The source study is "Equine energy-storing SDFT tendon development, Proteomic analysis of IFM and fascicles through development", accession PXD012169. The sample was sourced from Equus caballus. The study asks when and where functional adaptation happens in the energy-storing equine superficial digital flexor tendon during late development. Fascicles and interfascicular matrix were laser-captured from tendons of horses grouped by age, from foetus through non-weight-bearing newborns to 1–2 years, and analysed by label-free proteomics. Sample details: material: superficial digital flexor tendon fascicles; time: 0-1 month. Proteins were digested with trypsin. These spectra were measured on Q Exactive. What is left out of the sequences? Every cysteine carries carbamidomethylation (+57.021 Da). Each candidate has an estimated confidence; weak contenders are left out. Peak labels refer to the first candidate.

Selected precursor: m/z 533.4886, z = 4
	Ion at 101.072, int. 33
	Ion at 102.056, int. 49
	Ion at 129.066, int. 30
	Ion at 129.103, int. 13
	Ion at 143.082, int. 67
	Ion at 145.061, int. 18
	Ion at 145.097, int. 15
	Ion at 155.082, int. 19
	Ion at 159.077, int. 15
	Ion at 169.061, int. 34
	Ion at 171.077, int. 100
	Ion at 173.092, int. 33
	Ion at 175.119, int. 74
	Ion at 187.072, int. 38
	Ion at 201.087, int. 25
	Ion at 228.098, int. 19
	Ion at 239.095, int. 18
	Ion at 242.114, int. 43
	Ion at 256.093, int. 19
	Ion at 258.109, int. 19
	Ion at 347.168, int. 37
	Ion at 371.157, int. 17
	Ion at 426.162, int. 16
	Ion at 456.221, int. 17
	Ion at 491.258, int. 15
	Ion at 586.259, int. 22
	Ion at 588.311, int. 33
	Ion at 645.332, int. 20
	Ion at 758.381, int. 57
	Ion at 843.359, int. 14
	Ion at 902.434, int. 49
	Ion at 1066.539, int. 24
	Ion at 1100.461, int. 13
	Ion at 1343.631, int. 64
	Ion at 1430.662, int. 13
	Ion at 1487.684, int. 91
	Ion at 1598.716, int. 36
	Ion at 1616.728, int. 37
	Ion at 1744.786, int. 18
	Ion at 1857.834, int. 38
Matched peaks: 175.119: y1 | 347.168: y3 | 588.311: y5 | 645.332: y6 | 758.381: y7 | 902.434: y9 | 1343.631: y13 | 1430.662: y14 | 1487.684: y15 | 1616.728: y16 | 1744.786: y18 | 1857.834: y19 | 187.072: b2 | 1598.716: y16-H2O | 169.061: b2-H2O | 256.093: b3-H2O | 426.162: b5-H2O | 102.056: a1 | 159.077: a2 | 101.072: internal-GA-CO | 129.066: internal-GA | 143.082: internal-P(+15.99)G-CO | 145.061: internal-GS | 171.077: internal-P(+15.99)G | 173.092: internal-SP(+15.99)-CO | 201.087: internal-SP(+15.99) | 242.114: internal-P(+15.99)GA | 258.109: internal-GSP(+15.99) | 371.157: internal-P(+15.99)GAE | 586.259: internal-P(+15.99)GRDGS
Assignment: EGSP(+15.99)GAEGSP(+15.99)GRDGSP(+15.99)GP(+15.99)KGDR
Confidence in the match: 75%
Other contenders: another sequence or form (prob. 25%)